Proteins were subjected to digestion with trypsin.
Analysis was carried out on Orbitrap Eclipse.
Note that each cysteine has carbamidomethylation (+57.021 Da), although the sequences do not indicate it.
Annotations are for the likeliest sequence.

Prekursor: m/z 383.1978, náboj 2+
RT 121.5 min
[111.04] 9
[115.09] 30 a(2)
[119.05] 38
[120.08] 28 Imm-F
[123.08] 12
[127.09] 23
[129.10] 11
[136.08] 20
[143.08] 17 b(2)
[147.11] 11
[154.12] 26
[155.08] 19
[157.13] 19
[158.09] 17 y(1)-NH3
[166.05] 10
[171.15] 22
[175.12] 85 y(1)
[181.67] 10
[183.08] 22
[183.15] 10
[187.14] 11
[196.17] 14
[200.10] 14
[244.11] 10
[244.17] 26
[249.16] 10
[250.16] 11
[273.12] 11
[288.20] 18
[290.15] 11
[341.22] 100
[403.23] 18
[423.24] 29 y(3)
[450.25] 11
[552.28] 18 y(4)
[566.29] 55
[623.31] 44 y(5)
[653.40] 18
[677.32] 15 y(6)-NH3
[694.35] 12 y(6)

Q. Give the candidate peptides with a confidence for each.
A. AAAEFTR
Confidence: firm
Other contenders: none

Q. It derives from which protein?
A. Serine acetyltransferase (cysE, P95231), residues 55 to 61.

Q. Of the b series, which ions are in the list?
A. b2.

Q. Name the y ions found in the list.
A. y1, y3, y4, y5 and y6.